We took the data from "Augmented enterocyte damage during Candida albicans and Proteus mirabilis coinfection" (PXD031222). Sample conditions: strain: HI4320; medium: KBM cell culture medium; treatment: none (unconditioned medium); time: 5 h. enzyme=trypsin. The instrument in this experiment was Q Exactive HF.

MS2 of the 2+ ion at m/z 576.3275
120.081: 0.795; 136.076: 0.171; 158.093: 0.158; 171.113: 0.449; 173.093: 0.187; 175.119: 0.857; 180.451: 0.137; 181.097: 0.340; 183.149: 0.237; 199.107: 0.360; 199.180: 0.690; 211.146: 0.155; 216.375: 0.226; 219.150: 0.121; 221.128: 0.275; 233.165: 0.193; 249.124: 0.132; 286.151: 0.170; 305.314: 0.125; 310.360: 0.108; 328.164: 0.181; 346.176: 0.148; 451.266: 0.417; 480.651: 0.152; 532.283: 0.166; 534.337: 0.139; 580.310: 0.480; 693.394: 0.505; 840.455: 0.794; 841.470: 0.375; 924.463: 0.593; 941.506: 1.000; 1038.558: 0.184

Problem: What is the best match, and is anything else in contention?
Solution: LPTFIELYR (secure, 99%)

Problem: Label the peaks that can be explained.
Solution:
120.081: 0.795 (imm. F); 136.076: 0.171 (imm. Y); 158.093: 0.158 (y1-NH3); 171.113: 0.449 (internal-PT-CO); 173.093: 0.187 (?); 175.119: 0.857 (y1); 180.451: 0.137 (?); 181.097: 0.340 (internal-PT-H2O); 183.149: 0.237 (a2); 199.107: 0.360 (internal-PT); 199.180: 0.690 (?); 211.146: 0.155 (b2); 216.375: 0.226 (?); 219.150: 0.121 (?); 221.128: 0.275 (internal-TF-CO); 233.165: 0.193 (?); 249.124: 0.132 (internal-TF); 286.151: 0.170 (?); 305.314: 0.125 (?); 310.360: 0.108 (?); 328.164: 0.181 (internal-PTF-H2O); 346.176: 0.148 (internal-PTF); 451.266: 0.417 (y3); 480.651: 0.152 (?); 532.283: 0.166 (?); 534.337: 0.139 (?); 580.310: 0.480 (y4); 693.394: 0.505 (y5); 840.455: 0.794 (y6); 841.470: 0.375 (?); 924.463: 0.593 (?); 941.506: 1.000 (y7); 1038.558: 0.184 (y8)